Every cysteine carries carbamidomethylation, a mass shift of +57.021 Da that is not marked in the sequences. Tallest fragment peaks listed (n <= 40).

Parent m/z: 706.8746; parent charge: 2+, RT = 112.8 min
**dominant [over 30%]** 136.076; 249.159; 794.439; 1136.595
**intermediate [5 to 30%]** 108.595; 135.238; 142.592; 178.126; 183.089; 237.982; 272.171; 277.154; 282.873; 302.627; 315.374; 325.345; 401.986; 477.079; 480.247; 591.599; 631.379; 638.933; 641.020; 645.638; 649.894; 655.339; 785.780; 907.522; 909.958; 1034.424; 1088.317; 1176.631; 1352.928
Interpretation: YLNDLYTLELR
Match confidence: good
Molecular formula: C65H101N15O20
Calculated monoisotopic mass: 1411.7347 Da
Cleavages seen: 4 of 10
Protein match: Host cell factor 1 (hcfc1a, A0A671W569)
Precursor neutral mass: 1411.735 Da
Order not shown by the fragments: Y1-L2, N3-D4, T7-R11
Annotation: 136.076 = imm. Y; 249.159 = a2; 1136.595 = y9; 794.439 = y6; 277.154 = b2; 907.522 = y7; 631.379 = y5

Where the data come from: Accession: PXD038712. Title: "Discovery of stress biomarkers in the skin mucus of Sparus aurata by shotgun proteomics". The sample comes from Sparus aurata. Conditions of this sample: material: skin mucus; treatment: hypoxia. Digestion: trypsin. These spectra were measured on Q Exactive.